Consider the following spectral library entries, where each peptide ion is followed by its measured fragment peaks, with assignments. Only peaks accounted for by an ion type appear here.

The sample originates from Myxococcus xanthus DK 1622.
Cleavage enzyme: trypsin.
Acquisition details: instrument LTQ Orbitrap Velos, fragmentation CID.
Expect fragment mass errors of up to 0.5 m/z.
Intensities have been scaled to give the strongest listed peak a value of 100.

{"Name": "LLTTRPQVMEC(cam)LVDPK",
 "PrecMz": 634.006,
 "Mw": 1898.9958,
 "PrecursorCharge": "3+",
 "data": [[199.11, 27, "a2"], [227.09, 40, "b2 or y2-NH3"], [244.23, 54, "y2"], [328.31, 10, "b3"], [359.24, 22, "y3"], [458.29, 11, "y4"], [585.35, 21, "b5 or b10++"], [786.89, 17, "y13++"], [820.17, 60, "b14-H2O++"], [829.11, 31, "b14++"], [860.41, 19, "y7"], [1040.61, 100, "b9"], [1041.62, 59, "b9 M+1"]]}
ID confidence: 0.99

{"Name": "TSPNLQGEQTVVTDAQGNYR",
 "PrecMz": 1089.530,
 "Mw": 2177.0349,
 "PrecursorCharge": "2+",
 "data": [[509.31, 25, "y4"], [637.49, 17, "y5"], [708.39, 28, "y6"], [709.50, 13, "y6 M+1"], [823.40, 25, "y7"], [824.58, 10, "y7 M+1"], [827.47, 14, "b8"], [924.43, 74, "y8"], [925.49, 35, "y8 M+1"], [938.41, 20, "b9-NH3"], [939.44, 12, "b9-NH3 M+1"], [1023.60, 100, "y9"], [1024.61, 32, "y9 M+1"], [1056.50, 9, "b10"], [1122.70, 22, "y10"], [1123.61, 10, "y10 M+1"], [1137.68, 10, "b11-H2O"], [1155.65, 19, "b11"], [1156.64, 16, "b11 M+1"], [1223.67, 19, "y11"], [1224.73, 18, "y11 M+1"], [1236.73, 11, "b12-H2O"], [1237.78, 11, "b12-NH3"], [1254.74, 25, "b12"], [1255.88, 13, "b12 M+1"], [1351.72, 9, "y12"], [1355.92, 10, "b13"], [1537.88, 46, "y14"], [1538.97, 32, "y14 M+1"], [1665.91, 20, "y15"], [1669.91, 12, "b16"]]}
ID confidence: 0.99

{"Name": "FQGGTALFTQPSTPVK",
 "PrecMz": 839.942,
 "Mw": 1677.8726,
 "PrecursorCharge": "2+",
 "data": [[343.25, 12, "y3"], [562.24, 9, "b6"], [628.37, 100, "y6"], [629.49, 6, "y6 M+1"], [657.35, 22, "b7-H2O"], [675.35, 10, "b7"], [693.40, 10, "y14-H2O++"], [756.36, 18, "y7"], [766.53, 6, "y15++"], [804.51, 17, "b8-H2O"], [822.29, 59, "b8"], [857.52, 43, "y8"], [858.66, 11, "y8 M+1"], [923.58, 8, "b9"], [1004.60, 69, "y9"], [1005.66, 14, "y9 M+1"], [1033.55, 35, "b10-H2O"], [1051.64, 28, "b10"], [1117.64, 37, "y10"], [1188.75, 20, "y11"], [1336.77, 13, "b13"], [1385.77, 7, "y14-H2O"], [1403.80, 36, "y14"], [1404.97, 6, "y14 M+1"]]}
ID confidence: 0.99

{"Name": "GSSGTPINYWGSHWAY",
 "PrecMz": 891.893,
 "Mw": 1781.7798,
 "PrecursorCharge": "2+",
 "data": [[390.31, 11, "b5"], [582.28, 19, "b7-H2O"], [697.31, 28, "b8-NH3 or y11++"], [720.31, 45, "y6"], [801.39, 42, "b15++"], [859.42, 16, "b9-H2O"], [906.42, 29, "y7"], [1045.52, 15, "b10-H2O"], [1046.56, 10, "b10-H2O M+1"], [1063.49, 13, "b10"], [1069.47, 26, "y8"], [1183.42, 37, "y9"], [1393.66, 100, "y11"], [1394.59, 46, "y11 M+1"]]}
ID confidence: 0.99

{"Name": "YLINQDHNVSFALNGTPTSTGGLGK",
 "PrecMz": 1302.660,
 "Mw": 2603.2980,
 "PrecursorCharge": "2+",
 "data": [[431.40, 19, "y5"], [817.41, 100, "y9"], [818.60, 37, "y9 M+1"], [884.37, 23, "b7"], [918.62, 32, "y10"], [975.68, 42, "y11"], [998.72, 52, "b8"], [999.76, 18, "b8 M+1"], [1051.41, 15, "y21++"], [1089.61, 62, "y12"], [1097.55, 60, "b9"], [1098.71, 16, "b9 M+1"], [1108.47, 24, "y22++"], [1166.62, 19, "b10-H2O"], [1184.62, 23, "b10"], [1185.58, 16, "b10 M+1"], [1202.71, 46, "y13"], [1203.63, 24, "y13 M+1"], [1273.66, 37, "y14"], [1274.69, 28, "y14 M+1"], [1331.75, 20, "b11"], [1385.79, 16, "b12-NH3"], [1402.77, 35, "b12"], [1420.88, 38, "y15"], [1421.84, 14, "y15 M+1"], [1507.84, 58, "y16"], [1508.97, 25, "y16 M+1"], [1516.03, 15, "b13"], [1606.98, 23, "y17"], [1629.99, 38, "b14"], [1630.85, 25, "b14 M+1"], [1686.90, 20, "b15"], [1687.92, 16, "b15 M+1"], [1703.88, 17, "y18-NH3"], [1769.86, 32, "b16-H2O"], [1787.85, 42, "b16"], [1858.00, 32, "y19"]]}
ID confidence: 0.99